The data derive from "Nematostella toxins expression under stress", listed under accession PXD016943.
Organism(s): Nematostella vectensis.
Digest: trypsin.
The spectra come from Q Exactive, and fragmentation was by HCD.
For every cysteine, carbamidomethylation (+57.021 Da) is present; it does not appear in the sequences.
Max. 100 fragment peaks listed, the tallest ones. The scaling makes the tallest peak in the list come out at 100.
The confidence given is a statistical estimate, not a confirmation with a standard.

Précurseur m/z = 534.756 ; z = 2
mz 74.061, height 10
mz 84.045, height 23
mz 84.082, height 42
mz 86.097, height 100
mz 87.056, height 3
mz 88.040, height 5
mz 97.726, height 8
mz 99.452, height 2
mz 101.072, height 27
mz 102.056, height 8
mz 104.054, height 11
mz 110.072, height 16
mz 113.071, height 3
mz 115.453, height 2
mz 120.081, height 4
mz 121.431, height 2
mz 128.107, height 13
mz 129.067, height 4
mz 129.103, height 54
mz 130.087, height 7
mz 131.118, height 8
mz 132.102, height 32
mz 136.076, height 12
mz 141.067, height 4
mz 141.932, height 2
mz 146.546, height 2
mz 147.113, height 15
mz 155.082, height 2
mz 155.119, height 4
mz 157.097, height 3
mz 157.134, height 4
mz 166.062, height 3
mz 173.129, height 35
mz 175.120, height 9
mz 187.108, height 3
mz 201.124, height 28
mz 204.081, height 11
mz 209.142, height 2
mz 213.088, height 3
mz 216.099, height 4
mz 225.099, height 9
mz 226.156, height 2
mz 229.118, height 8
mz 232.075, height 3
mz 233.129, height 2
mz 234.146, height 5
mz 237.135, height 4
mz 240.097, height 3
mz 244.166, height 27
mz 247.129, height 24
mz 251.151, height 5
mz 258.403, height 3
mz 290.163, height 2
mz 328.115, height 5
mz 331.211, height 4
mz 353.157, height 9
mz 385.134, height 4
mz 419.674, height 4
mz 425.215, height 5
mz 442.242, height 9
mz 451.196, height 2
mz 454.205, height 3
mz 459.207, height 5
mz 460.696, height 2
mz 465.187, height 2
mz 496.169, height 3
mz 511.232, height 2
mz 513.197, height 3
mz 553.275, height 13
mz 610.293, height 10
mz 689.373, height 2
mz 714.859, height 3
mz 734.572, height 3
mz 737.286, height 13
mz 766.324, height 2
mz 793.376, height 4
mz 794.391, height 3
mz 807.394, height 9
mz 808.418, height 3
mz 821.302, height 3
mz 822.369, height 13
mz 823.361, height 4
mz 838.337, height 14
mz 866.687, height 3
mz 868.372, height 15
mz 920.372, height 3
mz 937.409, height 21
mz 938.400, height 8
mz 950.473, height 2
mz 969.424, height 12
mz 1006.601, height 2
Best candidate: VTSHQGPDDL
How sure: confident, 99%
Mods: none
Theoretical neutral mass: 1067.4884 Da
Share of listed intensity explained: 50%
Bond coverage: 7 of 9
Termini: one end was not made by the enzyme
Order not shown by the fragments: S3-H4, P7-D8
Interpreted peaks:
mz,ion
74.061,immonium T
84.045,immonium Q-NH3
86.097,immonium L/I
88.040,immonium D
101.072,immonium Q
110.072,immonium H
132.102,y1
173.129,a2
201.124,b2
229.118,y2-H2O
247.129,y2
328.115,int PDD
353.157,int SHQ
385.134,int GPDD
425.215,b4
454.205,int TSHQ
459.207,y4
460.696,b9-NH3^2
553.275,b5
610.293,b6
822.369,b8
868.372,y8
920.372,b9-NH3
937.409,b9
969.424,y9